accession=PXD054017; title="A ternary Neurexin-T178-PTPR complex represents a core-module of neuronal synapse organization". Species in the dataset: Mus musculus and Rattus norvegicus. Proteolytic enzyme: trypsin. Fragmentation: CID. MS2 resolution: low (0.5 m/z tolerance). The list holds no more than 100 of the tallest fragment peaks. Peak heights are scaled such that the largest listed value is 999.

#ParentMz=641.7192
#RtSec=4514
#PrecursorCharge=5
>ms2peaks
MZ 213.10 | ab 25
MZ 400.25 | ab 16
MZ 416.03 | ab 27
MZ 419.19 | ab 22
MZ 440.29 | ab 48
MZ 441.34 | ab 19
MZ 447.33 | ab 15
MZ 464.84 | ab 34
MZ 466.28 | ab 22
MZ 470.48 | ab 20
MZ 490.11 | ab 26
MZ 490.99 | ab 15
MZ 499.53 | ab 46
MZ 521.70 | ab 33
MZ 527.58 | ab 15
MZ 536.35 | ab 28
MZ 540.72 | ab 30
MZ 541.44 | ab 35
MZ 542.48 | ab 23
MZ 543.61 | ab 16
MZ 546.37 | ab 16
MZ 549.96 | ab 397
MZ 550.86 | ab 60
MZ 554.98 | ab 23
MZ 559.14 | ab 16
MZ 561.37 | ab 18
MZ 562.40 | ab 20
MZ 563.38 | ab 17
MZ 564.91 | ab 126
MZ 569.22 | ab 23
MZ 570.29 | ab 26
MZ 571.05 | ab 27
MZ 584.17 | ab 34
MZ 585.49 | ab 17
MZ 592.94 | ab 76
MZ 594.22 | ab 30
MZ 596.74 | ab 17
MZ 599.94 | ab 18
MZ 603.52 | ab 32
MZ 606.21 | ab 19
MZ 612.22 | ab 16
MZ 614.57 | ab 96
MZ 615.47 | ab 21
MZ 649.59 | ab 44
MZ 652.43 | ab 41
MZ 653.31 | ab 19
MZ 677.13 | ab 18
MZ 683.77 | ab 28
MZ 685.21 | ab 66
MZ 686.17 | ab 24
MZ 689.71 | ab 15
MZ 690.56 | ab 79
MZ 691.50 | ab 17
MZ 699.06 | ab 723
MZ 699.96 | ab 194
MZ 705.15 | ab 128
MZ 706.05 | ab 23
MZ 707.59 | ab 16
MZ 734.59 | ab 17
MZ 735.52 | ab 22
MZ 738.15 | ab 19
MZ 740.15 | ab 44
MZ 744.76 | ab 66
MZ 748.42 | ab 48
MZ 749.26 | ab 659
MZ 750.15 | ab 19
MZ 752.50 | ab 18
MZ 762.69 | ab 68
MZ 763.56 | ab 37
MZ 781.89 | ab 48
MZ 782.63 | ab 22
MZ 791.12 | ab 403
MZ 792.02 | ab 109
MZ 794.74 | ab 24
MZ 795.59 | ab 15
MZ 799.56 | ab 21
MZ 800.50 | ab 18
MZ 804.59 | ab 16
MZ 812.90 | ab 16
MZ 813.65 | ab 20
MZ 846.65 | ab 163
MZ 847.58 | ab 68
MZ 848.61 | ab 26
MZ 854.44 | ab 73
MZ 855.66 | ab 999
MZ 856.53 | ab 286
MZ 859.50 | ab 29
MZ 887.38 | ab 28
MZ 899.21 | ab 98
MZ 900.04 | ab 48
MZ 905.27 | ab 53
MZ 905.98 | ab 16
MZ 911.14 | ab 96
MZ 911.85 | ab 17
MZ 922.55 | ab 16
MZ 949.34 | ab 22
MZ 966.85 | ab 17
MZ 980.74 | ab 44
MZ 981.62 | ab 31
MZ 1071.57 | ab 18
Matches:
1. VLFDAVC[Carbamidomethyl]NHLNLVEGDYFGLEFPDHRK, probability 99%
Precursor mass error: +3.0 ppm
Peak identities:
213.10	b2
440.29	y3
441.34	y3 iso1
549.96	y9++
652.43	y5
653.31	y5 iso1
699.06	b12++
705.15	y11++
748.42	b13++
791.12	y13++
799.56	y6
846.65	y14-H2O++
855.66	y14++
899.21	b16++
911.14	y23+++